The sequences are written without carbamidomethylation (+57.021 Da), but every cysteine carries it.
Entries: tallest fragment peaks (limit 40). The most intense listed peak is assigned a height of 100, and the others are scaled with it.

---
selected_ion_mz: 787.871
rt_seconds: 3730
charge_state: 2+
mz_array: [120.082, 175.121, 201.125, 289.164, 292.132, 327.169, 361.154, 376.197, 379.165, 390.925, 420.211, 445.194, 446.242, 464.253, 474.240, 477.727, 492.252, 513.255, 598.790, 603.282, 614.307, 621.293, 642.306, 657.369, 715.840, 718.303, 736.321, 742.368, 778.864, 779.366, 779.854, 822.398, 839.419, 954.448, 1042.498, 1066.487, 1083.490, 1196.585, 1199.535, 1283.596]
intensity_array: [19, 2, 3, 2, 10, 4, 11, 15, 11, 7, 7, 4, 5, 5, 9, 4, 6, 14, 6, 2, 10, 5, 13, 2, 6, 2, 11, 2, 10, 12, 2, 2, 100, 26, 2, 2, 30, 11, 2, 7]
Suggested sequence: SGFSLEDPQTHSNR
Chance of being right: 0.99
Other candidates: none
Modifications: none
Formula: C65H99N21O25
Calculated monoisotopic mass: 1573.7121 Da
Intensity explained: 95%
Protein's organism: Homo sapiens
Residues the ladder does not order: S1-G2
Annotated peaks: y1 +R (175.121) | y2 +N (289.164) | y3 +S (376.197) | y4 +H (513.255) | y5 +T (614.307) | y6 +Q (742.368) | y7 +P (839.419) | y7^2 (420.211) | y8 +D (954.448) | y8^2 (477.727) | y9 +E (1083.490) | y10 +L (1196.585) | y10^2 (598.790) | y11 +S (1283.596) | y11^2 (642.306) | y12^2 +F (715.840) | b3 +SGF (292.132) | b4 +S (379.165) | b5 +L (492.252) | b6 +E (621.293) | b7 +D (736.321) | b11 (1199.535) | y7-17 (822.398) | b4-18 (361.154) | b5-18 (474.240) | b6-18 (603.282) | b7-18 (718.303) | a5 (464.253) | precursor-18^2 (778.864) | precursor-17^2 (779.366) | int. SL (201.125) | int. PQT (327.169) | int. SLED (445.194) | Imm-F (120.082)

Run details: Sample source (organism): Homo sapiens. Fragmentation type: HCD.